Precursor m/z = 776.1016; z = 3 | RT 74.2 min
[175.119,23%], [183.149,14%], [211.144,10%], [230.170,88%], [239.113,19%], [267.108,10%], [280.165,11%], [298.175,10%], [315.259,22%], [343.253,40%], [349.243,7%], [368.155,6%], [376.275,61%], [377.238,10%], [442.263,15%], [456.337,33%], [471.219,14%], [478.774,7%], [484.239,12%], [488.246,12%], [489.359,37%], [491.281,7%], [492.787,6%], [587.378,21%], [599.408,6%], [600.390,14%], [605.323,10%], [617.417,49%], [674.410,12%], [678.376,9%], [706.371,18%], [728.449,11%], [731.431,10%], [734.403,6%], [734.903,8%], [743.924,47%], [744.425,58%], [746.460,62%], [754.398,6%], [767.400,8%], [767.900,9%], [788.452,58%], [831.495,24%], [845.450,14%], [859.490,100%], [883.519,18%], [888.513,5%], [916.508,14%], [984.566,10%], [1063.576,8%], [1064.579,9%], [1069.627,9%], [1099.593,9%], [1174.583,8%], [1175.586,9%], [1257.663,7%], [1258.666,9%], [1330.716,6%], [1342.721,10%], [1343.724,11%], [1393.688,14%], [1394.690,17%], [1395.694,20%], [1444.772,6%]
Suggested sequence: (+229.16)-IIMSGGAPLSADTHEQIK(+229.16)
ID confidence: 99%
Formula: C96[13C]8H174N24[15N]2O31S
Monoisotopic mass: 2325.2768 Da
Explained intensity: 70%
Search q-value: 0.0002
Peak identities: 376.275 = y1, 489.359 = y2, 617.417 = y3, 746.460 = y4, 883.519 = y5, 442.263 = y5^2, 984.566 = y6, 492.787 = y6^2, 1099.593 = y7, 1257.663 = y9, 734.403 = y11^2, 343.253 = b1, 456.337 = b2, 587.378 = b3, 674.410 = b4, 731.431 = b5, 788.452 = b6, 859.490 = b7, 1069.627 = b9, 1342.721 = b12, 599.408 = y3-H2O, 600.390 = y3-NH3, 728.449 = y4-H2O, 315.259 = a1, 831.495 = a7, 183.149 = int(PL-CO), 211.144 = int(PL), 239.113 = int(TH), 267.108 = int(HE), 280.165 = int(PLS-H2O), 298.175 = int(PLS), 368.155 = int(THE), 484.239 = int(PLSAD), 230.170 = tag ion, 734.903 = y11^2 isotope, 1258.666 = y9 isotope, 1343.724 = b12 isotope

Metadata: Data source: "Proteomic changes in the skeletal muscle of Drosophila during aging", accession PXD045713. Species: Drosophila melanogaster. The sample: run type: fraction series; strain: w1118; material: thorax (skeletal muscle), male; mixed conditions: age 1 week and 8 weeks; fraction: 2. Protein digestion was performed with trypsin. Mass spectrometer: Orbitrap Fusion. Fragmentation method: HCD.